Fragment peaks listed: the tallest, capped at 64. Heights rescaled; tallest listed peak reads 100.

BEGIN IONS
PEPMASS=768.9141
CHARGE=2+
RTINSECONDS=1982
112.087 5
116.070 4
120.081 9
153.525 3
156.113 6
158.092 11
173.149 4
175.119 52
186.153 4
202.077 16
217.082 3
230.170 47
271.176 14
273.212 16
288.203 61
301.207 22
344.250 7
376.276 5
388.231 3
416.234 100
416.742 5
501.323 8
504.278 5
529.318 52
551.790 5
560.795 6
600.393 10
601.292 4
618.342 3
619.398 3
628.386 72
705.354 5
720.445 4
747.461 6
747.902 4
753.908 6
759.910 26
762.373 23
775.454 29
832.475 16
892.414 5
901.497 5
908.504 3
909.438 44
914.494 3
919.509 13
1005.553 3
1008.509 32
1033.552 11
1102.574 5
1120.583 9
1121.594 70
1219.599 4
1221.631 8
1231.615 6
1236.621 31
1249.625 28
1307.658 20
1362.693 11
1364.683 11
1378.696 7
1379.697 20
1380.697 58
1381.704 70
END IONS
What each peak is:
175.119,y1 +R
288.203,y2 +L
504.278,y4 +SE
705.354,y6 +SN
762.373,y7 +G
909.438,y8 +F
1008.509,y9 +V
1121.594,y10 +L
1236.621,y11 +D
301.207,b1 +[TMT6plex]-A
416.234,b2 +D
529.318,b3 +L
628.386,b4 +V
775.454,b5 +F
832.475,b6 +G
919.509,b7 +S
1033.552,b8 +N
1120.583,b9 +S
1249.625,b10 +E
158.092,y1-NH3
271.176,y2-NH3
601.292,y5-NH3
892.414,y8-NH3
1219.599,y11-NH3
901.497,b7-H2O
1102.574,b9-H2O
1231.615,b10-H2O
273.212,a1
501.323,a3
600.393,a4
747.461,a5
1005.553,a8
1221.631,a10
759.910,precursor-H2O²⁺
217.082,int(SE)
112.087,R-NH3 immonium
120.081,F immonium
230.170,intact tag
Top hit: [TMT6plex]-ADLVFGSNSELR, near certain
Chemical formula: C64[13C]4H110N17[15N]O22
Theoretical neutral mass: 1535.8147 Da
Precursor mass error: -0.7 ppm
Explained intensity: 75%
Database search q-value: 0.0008
Order taken from the database: none

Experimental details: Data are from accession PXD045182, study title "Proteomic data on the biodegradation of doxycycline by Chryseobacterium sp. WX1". The sample is from Chryseobacterium sp. P567. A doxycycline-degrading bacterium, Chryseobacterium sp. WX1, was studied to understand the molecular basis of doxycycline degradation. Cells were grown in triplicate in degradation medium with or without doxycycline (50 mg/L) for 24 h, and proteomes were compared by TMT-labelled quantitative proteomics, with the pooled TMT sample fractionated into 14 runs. Digestion protease: trypsin. The fragmentation method was HCD, and the measurements were made on Orbitrap Exploris 480.